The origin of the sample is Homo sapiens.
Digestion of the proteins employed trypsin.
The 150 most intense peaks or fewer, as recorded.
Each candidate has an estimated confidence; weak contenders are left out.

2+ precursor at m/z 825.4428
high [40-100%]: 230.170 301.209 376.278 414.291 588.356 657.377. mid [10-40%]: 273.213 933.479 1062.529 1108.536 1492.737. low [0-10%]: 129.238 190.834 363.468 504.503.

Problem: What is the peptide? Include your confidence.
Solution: (+229.16)-ALQDFEEPDK(+229.16), probability 0.99

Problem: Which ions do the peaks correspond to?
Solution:
376.278  y(1)
588.356  y(3)
1108.536  y(7)
301.209  b(1)
414.291  b(2)
657.377  b(4)
933.479  b(6)
1062.529  b(7)
273.213  a(1)
230.170  cleaved tag

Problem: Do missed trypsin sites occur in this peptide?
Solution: None.

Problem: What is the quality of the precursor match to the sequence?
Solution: The computed m/z is 825.4430; the error is therefore -0.2 ppm.

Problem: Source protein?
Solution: Activated CDC42 kinase 1 (TNK2, Q07912), residues 395 to 404.

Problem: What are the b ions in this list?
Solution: b1, b2, b4, b6 and b7.